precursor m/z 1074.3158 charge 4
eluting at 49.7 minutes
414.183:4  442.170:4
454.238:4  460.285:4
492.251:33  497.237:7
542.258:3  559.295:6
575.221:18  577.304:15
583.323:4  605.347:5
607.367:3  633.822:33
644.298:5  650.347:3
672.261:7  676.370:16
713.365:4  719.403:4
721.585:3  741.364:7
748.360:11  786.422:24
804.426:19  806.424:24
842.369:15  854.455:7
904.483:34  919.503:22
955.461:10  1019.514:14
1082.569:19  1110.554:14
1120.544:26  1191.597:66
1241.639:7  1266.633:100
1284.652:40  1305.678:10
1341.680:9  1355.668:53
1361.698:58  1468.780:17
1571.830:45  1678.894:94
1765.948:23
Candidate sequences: {"TTFQVVQPINGDPFIGSLETPVTSSPLIAW[+15.9949]YLSNLPGYR": 0.40}
Interpreted peaks: 492.25 [y4], 497.24 [internal PINGD], 559.30 [b5-H2O], 577.30 [b5], 605.35 [y5], 633.82 [y10-H2O 2+], 676.37 [b6], 786.42 [b7-H2O], 804.43 [b7], 806.42 [y7], 919.50 [y8], 1082.57 [y9], 1266.63 [y10-H2O], 1284.65 [y10], 1355.67 [y11], 1468.78 [y12], 1678.89 [y14], 1765.95 [y15]

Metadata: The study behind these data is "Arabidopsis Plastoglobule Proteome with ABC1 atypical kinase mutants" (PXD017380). The material is from Arabidopsis thaliana. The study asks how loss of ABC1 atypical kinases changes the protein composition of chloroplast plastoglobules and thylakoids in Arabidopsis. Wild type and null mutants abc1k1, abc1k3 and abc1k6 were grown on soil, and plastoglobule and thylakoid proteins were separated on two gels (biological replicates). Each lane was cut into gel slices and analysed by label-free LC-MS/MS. Recorded for this sample: strain: Col-0; time: 2.5 weeks growth; medium: soil, 16 hour photoperiod. The proteins had been digested by trypsin. MS used: Q Exactive.